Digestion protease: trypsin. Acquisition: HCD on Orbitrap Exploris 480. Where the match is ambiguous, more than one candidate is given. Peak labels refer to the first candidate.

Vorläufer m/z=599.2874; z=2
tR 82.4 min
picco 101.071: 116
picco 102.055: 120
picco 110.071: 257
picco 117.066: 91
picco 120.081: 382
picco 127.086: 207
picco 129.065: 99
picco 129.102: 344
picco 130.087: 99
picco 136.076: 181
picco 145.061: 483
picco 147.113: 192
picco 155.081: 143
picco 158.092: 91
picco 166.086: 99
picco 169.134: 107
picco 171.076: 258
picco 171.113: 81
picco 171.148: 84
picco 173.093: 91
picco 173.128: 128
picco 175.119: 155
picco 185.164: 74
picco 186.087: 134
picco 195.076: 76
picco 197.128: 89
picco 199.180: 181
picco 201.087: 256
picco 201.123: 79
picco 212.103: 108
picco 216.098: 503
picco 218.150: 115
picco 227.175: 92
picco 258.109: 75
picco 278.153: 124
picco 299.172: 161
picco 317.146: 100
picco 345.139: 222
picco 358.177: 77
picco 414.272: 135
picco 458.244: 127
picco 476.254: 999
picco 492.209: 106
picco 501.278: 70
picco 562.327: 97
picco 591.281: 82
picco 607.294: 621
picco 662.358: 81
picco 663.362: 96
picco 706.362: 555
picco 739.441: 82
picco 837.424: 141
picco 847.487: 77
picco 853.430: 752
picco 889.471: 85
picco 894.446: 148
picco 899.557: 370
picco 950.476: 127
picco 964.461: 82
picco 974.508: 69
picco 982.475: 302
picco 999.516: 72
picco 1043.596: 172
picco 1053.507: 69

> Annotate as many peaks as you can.
y1 +K 147.113, y2 +M 278.153, y4 +PT 476.254, y5 +M 607.294, y6 +V 706.362, y7 +F 853.430, y8 +E 982.475, y9 +A 1053.507, b2 +SG 145.061, b3 +A 216.098, b4 +E 345.139, b5 +F 492.209, b6 +V 591.281, y1-18 129.102, y1-17 130.087, y4-18 458.244, y8-18 964.461, a2 117.066, a4 317.146, internal GA-28 101.071, internal GA 129.065, internal AE-28 173.093, internal AE 201.087, internal GAE 258.109, imm E 102.055, imm F 120.081

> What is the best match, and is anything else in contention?
1. SGAEFVMPTMK 0.99

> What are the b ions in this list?
b2, b3, b4, b5 and b6.

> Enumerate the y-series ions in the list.
y1, y2, y4, y5, y6, y7, y8 and y9.

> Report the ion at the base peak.
m/z 476.254 is labelled y4, which refers to the last 4 residues (PTMK), charge 1+.

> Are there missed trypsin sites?
Count: 0.